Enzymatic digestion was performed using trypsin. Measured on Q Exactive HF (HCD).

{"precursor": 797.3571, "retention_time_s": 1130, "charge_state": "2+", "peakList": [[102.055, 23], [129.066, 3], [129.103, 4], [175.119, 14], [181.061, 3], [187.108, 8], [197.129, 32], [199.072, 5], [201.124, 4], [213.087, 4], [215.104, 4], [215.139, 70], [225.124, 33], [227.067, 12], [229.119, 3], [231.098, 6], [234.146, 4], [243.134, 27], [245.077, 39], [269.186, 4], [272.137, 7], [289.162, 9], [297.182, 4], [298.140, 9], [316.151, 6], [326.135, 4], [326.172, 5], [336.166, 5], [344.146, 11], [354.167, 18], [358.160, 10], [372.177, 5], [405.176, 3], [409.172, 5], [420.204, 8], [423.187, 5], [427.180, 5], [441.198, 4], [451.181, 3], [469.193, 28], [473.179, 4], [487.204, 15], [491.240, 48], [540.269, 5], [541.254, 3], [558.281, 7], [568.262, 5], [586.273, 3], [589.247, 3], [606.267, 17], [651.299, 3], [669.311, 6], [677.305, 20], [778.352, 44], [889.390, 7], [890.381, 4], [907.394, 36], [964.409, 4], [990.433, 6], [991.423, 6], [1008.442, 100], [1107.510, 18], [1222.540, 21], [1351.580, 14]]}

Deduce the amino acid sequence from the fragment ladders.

Neutral mass 1592.700 Da (precursor m/z 797.3571, 2+).

The y ladder begins at 19.018 (water plus a proton) and is read from the C-terminus:
y1 175.119: +156.101 = R
y2 289.162: +114.043 = N
y3 420.204: +131.042 = M
y4 491.240: +71.036 = A
y5 606.267: +115.027 = D
y6 677.305: +71.038 = A
y7 778.352: +101.047 = T
y8 907.394: +129.042 = E
y9 1008.442: +101.048 = T
y10 1107.510: +99.068 = V
y11 1222.540: +115.030 = D
y12 1351.580: +129.040 = E
From the end of the y ladder to the whole peptide (MH+): 242.13 = a gap that may be E + L/I, or K + N (this step gives no order)

From the N-terminus, the b series, with one proton (1.007) as its origin:
b2 243.134: +242.127 = a gap that may be E + L/I, or K + N (this step gives no order)
b3 372.177: +129.043 = E
b4 487.204: +115.027 = D
b5 586.273: +99.069 = V

These singly charged ions give only part of the sequence: [242.127 Da]EDVTETADAMNR.

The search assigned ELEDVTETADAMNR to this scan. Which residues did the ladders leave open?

242.127 = EL (calculated 242.127)
Calculated mass 1592.699 Da; observed 1592.700 Da.

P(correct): 0.99
Matched peaks:
| m/z | ion |
|---|---|
| 175.12 | y1+ |
| 289.16 | y2+ |
| 420.20 | y3+ |
| 491.24 | y4+ |
| 606.27 | y5+ |
| 677.31 | y6+ |
| 778.35 | y7+ |
| 907.39 | y8+ |
| 1008.44 | y9+ |
| 1107.51 | y10+ |
| 1222.54 | y11+ |
| 1351.58 | y12+ |
| 243.13 | b2+ |
| 372.18 | b3+ |
| 487.20 | b4+ |
| 586.27 | b5+ |
| 272.14 | y2-NH3+ |
| 889.39 | y8-H2O+ |
| 990.43 | y9-H2O+ |
| 991.42 | y9-NH3+ |
| 225.12 | b2-H2O+ |
| 354.17 | b3-H2O+ |
| 469.19 | b4-H2O+ |
| 568.26 | b5-H2O+ |
| 669.31 | b6-H2O+ |
| 102.06 | a1+ |
| 215.14 | a2+ |
| 558.28 | a5+ |
| 187.11 | internal DV-CO |
| 201.12 | internal VT |
| 213.09 | internal TE-H2O |
| 215.10 | internal DV |
| 227.07 | internal ED-H2O |
| 231.10 | internal TE |
| 245.08 | internal ED |
| 298.14 | internal DVT-H2O |
| 316.15 | internal DVT |
| 326.14 | internal EDV-H2O |
| 344.15 | internal EDV |
| 358.16 | internal LED |